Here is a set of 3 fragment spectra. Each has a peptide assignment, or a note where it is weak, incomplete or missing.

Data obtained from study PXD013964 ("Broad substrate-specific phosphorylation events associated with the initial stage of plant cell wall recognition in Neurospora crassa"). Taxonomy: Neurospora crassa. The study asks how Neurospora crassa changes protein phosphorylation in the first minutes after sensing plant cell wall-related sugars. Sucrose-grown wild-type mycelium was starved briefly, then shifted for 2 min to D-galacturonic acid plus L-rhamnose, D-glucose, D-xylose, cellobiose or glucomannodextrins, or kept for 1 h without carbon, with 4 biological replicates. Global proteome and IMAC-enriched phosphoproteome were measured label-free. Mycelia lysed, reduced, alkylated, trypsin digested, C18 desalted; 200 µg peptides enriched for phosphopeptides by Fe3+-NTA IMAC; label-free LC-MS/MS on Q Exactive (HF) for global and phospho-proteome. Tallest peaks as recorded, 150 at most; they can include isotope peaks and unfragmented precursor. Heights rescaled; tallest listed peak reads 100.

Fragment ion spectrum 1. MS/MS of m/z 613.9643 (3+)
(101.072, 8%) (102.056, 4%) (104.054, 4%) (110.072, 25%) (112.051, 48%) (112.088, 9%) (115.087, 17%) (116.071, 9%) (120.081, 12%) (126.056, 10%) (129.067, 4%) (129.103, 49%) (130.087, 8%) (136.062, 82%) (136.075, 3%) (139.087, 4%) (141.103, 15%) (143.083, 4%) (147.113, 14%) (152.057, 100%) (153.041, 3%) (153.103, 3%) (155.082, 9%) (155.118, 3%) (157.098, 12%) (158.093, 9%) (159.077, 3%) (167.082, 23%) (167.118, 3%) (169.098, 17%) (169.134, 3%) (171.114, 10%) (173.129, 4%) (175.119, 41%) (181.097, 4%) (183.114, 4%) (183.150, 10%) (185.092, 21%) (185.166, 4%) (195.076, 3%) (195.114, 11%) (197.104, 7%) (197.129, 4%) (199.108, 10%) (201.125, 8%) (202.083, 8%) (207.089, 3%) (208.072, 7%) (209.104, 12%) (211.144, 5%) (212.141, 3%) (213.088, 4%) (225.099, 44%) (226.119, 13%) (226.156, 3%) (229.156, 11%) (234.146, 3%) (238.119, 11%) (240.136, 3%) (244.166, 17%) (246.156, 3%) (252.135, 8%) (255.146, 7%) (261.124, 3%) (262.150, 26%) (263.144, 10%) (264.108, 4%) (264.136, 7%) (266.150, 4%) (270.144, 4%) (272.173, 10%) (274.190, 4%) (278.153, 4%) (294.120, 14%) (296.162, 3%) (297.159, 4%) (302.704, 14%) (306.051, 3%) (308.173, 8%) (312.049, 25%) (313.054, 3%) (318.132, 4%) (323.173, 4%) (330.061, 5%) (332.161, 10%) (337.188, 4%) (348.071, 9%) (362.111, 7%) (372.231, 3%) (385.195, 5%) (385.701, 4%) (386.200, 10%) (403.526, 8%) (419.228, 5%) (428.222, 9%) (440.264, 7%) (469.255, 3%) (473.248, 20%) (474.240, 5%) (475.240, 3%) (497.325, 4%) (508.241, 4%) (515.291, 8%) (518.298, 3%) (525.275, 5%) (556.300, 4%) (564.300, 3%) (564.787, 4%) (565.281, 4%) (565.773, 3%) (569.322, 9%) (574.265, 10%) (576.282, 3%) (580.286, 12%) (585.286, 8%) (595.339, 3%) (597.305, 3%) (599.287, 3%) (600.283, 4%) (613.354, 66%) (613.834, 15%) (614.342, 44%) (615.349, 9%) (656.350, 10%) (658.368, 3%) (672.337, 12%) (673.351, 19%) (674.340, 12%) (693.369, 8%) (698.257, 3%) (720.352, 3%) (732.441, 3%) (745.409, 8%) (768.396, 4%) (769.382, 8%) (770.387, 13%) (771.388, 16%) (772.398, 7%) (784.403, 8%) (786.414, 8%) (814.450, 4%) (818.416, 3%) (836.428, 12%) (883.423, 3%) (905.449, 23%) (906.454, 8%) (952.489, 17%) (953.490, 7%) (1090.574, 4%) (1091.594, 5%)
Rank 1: AHVSGQLPPS[Phospho]PSSSVGPR
Reliability: 98%
Chemical formula: C75H123N24O28P
Precursor neutral mass: 1838.871 Da
Matched peaks: [(101.072, "imm Q"), (110.072, "imm H"), (112.088, "imm R-NH3"), (158.093, "y1-NH3"), (175.119, "y1"), (209.104, "b2"), (255.146, "y2-NH3"), (272.173, "y2"), (308.173, "b3"), (385.195, "y8-NH3++"), (385.701, "y8-NH3++ iso1"), (428.222, "y9-H3PO4++"), (515.291, "y5"), (525.275, "y11-H3PO4++"), (574.265, "y11++"), (580.286, "b6"), (672.337, "y7-NH3"), (693.369, "b7"), (768.396, "y8-H2O"), (769.382, "y8-NH3"), (784.403, "b17-H3PO4++"), (786.414, "y8"), (952.489, "y10-H3PO4"), (953.490, "y10-H3PO4 iso1")]

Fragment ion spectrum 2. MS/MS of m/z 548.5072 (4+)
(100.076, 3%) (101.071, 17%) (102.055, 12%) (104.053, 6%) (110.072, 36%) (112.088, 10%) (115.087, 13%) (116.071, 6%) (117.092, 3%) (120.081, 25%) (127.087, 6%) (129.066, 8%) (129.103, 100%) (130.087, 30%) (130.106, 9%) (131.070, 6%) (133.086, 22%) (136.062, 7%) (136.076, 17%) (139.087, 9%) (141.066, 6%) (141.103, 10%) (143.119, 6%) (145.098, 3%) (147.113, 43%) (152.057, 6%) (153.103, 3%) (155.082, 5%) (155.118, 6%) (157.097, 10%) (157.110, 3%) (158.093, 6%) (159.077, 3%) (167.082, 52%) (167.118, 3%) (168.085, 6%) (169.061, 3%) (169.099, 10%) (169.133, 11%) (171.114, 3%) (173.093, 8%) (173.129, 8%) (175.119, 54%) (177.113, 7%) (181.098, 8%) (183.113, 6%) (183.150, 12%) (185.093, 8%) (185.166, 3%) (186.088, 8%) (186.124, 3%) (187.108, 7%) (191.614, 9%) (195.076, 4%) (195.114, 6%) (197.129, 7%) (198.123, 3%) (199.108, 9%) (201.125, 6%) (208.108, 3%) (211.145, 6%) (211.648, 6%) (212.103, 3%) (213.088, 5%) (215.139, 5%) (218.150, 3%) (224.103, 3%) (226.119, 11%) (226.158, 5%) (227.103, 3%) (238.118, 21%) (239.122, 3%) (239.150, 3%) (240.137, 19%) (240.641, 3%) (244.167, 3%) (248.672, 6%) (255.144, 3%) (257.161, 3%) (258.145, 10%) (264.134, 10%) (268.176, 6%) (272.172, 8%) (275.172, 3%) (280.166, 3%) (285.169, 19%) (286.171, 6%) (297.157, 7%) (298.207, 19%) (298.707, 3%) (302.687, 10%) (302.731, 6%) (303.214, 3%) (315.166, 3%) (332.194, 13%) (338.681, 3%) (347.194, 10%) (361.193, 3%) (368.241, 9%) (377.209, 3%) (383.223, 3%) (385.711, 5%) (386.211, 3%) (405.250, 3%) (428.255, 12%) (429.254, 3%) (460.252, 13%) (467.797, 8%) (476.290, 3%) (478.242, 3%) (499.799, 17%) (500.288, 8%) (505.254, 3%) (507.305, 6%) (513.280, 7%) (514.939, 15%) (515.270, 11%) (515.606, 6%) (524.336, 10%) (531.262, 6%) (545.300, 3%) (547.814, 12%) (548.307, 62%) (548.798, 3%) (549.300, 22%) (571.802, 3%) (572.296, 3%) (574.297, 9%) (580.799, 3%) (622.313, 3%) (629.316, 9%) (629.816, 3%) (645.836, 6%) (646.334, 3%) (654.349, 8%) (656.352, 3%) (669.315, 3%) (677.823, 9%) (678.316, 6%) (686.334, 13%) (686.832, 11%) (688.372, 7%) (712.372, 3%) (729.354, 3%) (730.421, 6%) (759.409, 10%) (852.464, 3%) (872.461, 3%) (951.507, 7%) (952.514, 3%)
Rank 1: none found
Precursor neutral mass: 2190.000 Da

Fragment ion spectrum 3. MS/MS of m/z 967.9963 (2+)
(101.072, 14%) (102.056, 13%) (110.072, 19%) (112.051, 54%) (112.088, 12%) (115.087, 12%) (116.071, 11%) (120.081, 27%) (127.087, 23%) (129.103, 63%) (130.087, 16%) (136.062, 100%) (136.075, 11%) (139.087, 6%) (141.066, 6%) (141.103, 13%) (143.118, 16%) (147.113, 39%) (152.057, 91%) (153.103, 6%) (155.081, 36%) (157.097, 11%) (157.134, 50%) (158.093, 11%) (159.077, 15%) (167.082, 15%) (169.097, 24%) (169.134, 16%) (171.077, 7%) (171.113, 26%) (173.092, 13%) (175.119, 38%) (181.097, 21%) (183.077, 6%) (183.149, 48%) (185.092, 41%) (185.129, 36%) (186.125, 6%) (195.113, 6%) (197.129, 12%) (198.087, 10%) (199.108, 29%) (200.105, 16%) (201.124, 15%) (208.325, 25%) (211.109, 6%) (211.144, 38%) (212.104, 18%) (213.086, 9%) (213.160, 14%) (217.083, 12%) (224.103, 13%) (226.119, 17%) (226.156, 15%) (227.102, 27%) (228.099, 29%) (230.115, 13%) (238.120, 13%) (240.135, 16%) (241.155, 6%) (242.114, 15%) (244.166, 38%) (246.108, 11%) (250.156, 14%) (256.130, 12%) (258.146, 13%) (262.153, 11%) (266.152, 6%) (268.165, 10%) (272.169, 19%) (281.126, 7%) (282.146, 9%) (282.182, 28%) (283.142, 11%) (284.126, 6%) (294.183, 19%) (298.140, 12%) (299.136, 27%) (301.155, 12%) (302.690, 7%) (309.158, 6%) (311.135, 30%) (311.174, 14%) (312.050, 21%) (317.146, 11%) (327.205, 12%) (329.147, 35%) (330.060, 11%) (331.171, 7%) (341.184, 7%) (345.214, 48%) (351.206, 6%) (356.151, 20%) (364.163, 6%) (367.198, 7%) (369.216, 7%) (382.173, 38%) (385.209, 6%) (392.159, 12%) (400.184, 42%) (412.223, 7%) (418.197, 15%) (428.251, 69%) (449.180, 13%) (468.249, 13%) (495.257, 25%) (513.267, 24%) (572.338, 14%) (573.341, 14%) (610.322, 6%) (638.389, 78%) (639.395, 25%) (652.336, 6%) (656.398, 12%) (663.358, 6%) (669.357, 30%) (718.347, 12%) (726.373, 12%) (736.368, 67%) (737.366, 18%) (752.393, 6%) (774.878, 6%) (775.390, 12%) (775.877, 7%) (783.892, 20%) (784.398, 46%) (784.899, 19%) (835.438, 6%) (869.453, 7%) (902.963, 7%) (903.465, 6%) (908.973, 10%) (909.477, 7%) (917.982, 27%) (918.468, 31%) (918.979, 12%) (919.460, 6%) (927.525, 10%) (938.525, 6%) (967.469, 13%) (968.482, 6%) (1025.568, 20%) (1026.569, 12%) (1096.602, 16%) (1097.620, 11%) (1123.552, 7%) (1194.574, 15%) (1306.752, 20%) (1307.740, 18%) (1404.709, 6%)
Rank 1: AISGTTPIASSNVPLT[Phospho]PTK
Reliability: 99%
Chemical formula: C81H140N21O31P
Precursor neutral mass: 1933.978 Da
Matched peaks: [(129.103, "y1-H2O"), (130.087, "y1-NH3"), (147.113, "y1"), (157.134, "a2"), (185.129, "b2"), (228.099, "int SGT-H2O"), (240.135, "int ISG-H2O"), (244.166, "a3"), (246.108, "int SGT"), (258.146, "int ISG"), (282.182, "int PIA"), (283.142, "int SNV-H2O"), (301.155, "int SNV"), (311.174, "b4-H2O"), (327.205, "y3-H2O"), (345.214, "y3"), (369.216, "int PIAS"), (392.159, "int PLT[Phospho]"), (412.223, "b5-H2O"), (428.251, "y4-H3PO4"), (513.267, "b6-H2O"), (610.322, "b7-H2O"), (638.389, "y6-H3PO4"), (639.395, "y6-H3PO4 iso1"), (718.347, "y6-H2O"), (736.368, "y6"), (737.366, "y6 iso1"), (835.438, "y7"), (938.525, "y9-H3PO4"), (1025.568, "y10-H3PO4"), (1026.569, "y10-H3PO4 iso1"), (1096.602, "y11-H3PO4"), (1097.620, "y11-H3PO4 iso1"), (1123.552, "y10"), (1194.574, "y11"), (1306.752, "y13-H3PO4"), (1307.740, "y13-H3PO4 iso1"), (1404.709, "y13")]